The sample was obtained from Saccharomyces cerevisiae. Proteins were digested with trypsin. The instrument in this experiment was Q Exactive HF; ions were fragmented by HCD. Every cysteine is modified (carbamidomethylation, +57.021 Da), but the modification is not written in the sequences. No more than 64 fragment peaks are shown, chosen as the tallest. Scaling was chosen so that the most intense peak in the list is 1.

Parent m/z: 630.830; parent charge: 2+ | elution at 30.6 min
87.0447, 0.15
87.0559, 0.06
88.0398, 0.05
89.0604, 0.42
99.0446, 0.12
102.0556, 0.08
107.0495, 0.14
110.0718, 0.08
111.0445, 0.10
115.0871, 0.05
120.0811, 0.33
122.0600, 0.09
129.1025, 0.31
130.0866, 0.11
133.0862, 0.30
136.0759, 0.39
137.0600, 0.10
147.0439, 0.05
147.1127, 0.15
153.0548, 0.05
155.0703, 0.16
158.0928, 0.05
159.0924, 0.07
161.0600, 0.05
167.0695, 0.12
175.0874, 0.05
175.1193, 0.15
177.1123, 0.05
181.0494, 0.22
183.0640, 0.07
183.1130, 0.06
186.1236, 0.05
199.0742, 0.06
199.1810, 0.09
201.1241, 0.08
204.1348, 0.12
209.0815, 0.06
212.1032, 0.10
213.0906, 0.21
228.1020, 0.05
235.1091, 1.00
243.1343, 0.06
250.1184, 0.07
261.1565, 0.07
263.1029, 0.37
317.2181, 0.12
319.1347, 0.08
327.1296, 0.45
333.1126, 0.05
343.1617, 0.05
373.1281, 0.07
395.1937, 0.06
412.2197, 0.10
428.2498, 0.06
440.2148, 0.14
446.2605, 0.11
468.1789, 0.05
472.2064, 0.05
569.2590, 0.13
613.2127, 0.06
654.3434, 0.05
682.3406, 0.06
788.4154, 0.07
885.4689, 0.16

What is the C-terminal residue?
K, that is, lysine.

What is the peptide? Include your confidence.
DFIPNDIELGK (prob. 0.99)

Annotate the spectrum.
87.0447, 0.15 unknown
87.0559, 0.06 immonium N
88.0398, 0.05 a1
89.0604, 0.42 unknown
99.0446, 0.12 unknown
102.0556, 0.08 immonium E
107.0495, 0.14 unknown
110.0718, 0.08 unknown
111.0445, 0.10 unknown
115.0871, 0.05 unknown
120.0811, 0.33 immonium F
122.0600, 0.09 unknown
129.1025, 0.31 y1-H2O
130.0866, 0.11 y1-NH3
133.0862, 0.30 unknown
136.0759, 0.39 unknown
137.0600, 0.10 unknown
147.0439, 0.05 unknown
147.1127, 0.15 y1
153.0548, 0.05 unknown
155.0703, 0.16 unknown
158.0928, 0.05 unknown
159.0924, 0.07 unknown
161.0600, 0.05 unknown
167.0695, 0.12 unknown
175.0874, 0.05 unknown
175.1193, 0.15 unknown
177.1123, 0.05 unknown
181.0494, 0.22 unknown
183.0640, 0.07 unknown
183.1130, 0.06 unknown
186.1236, 0.05 y2-H2O
199.0742, 0.06 unknown
199.1810, 0.09 unknown
201.1241, 0.08 unknown
204.1348, 0.12 y2
209.0815, 0.06 unknown
212.1032, 0.10 unknown
213.0906, 0.21 unknown
228.1020, 0.05 unknown
235.1091, 1.00 a2
243.1343, 0.06 unknown
250.1184, 0.07 unknown
261.1565, 0.07 unknown
263.1029, 0.37 b2
317.2181, 0.12 y3
319.1347, 0.08 unknown
327.1296, 0.45 PND internal
333.1126, 0.05 unknown
343.1617, 0.05 NDI internal
373.1281, 0.07 unknown
395.1937, 0.06 unknown
412.2197, 0.10 unknown
428.2498, 0.06 y4-H2O
440.2148, 0.14 IPND internal
446.2605, 0.11 y4
468.1789, 0.05 unknown
472.2064, 0.05 NDIE internal
569.2590, 0.13 PNDIE internal
613.2127, 0.06 unknown
654.3434, 0.05 unknown
682.3406, 0.06 PNDIEL internal
788.4154, 0.07 y7
885.4689, 0.16 y8

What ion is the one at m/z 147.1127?
m/z 147.1127 is identified as y1, representing the last residue (K), charge 1+.

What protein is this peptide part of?
DNA mismatch repair protein MSH6 (MSH6, Q03834), residues 962 to 972.

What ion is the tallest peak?
The ion a2 accounts for m/z 235.1091: the first 2 residues (DF), charge 1+, minus CO.